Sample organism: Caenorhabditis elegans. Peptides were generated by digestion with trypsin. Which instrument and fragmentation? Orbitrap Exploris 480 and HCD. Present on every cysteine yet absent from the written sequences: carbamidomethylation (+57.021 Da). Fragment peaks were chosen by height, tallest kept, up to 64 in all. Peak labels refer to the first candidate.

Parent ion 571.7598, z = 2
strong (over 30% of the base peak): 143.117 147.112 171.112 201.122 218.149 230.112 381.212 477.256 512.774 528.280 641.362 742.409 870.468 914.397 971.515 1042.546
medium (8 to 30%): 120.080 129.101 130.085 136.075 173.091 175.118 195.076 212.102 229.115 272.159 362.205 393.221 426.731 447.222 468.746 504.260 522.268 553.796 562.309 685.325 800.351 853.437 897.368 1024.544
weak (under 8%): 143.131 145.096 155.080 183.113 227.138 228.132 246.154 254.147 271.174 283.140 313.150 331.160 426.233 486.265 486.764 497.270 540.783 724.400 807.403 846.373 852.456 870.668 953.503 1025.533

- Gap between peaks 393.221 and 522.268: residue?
  The interval measures 129.047 and matches glutamate (E), residue mass 129.043.

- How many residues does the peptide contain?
  A total of 9 residues.

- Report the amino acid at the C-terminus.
  Arginine, R.

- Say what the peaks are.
  a2 201.122; y7 914.397; y5 685.325; y6 800.351; immonium Y 136.075; b2 229.115; y3 393.221; y4 522.268; b7 897.368; y4-H2O 504.260; y1 175.118; immonium F 120.080; y2 246.154

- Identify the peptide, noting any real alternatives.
  DLNDYEFAR, 0.99

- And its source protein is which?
  Spindle apparatus protein lin-5 (lin-5, P45970), residues 343 to 351.